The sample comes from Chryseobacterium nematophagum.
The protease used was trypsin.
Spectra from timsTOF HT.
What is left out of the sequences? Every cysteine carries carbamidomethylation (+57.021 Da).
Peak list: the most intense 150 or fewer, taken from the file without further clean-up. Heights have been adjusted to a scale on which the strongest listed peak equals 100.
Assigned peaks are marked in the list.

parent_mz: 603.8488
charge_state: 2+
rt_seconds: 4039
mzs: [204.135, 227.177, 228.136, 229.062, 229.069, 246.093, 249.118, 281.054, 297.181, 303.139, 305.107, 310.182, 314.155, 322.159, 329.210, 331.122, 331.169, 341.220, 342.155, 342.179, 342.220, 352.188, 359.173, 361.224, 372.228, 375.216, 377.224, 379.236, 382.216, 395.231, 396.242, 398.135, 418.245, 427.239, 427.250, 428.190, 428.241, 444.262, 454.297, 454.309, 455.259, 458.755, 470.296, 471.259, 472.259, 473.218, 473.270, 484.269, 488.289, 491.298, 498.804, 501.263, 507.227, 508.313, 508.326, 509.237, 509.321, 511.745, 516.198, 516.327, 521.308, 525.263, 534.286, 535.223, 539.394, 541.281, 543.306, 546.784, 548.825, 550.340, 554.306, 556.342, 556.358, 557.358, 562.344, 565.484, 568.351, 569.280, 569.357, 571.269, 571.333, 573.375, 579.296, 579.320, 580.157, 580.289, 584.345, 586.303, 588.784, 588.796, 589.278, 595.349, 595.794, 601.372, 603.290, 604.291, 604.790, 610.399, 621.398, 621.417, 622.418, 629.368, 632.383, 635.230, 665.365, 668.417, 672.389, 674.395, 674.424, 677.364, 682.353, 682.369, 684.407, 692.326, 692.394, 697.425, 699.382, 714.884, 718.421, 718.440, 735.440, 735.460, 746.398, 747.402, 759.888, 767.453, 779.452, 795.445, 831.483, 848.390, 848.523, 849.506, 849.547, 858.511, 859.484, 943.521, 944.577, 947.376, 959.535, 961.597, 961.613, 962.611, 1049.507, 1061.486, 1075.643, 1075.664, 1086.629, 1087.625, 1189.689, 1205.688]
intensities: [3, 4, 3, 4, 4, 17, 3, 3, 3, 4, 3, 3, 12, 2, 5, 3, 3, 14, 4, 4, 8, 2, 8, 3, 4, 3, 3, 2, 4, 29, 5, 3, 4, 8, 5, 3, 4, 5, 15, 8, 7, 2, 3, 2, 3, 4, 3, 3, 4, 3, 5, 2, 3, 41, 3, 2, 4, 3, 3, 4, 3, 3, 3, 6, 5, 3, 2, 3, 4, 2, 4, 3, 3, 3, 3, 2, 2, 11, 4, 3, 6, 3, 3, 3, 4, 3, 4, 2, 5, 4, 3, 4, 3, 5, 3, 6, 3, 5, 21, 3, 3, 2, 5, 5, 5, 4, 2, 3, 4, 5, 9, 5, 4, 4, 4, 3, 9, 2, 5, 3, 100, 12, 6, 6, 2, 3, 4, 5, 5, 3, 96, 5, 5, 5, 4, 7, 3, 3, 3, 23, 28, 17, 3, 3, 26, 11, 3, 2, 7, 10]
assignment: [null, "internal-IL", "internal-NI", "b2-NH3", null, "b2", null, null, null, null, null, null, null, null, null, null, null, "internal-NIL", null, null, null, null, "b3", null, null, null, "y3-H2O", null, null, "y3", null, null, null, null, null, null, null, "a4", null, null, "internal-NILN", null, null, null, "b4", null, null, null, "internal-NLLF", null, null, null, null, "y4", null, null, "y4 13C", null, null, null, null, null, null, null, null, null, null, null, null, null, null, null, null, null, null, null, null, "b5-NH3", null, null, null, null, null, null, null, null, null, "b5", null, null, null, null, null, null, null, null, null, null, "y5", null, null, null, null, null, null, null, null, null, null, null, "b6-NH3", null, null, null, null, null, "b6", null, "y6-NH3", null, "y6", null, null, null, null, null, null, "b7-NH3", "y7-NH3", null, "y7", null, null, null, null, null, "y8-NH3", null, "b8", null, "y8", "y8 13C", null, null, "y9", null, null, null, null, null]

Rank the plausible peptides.
MNILNLLFTK, 99%

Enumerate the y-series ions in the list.
y3, y4, y5, y6, y7, y8 and y9.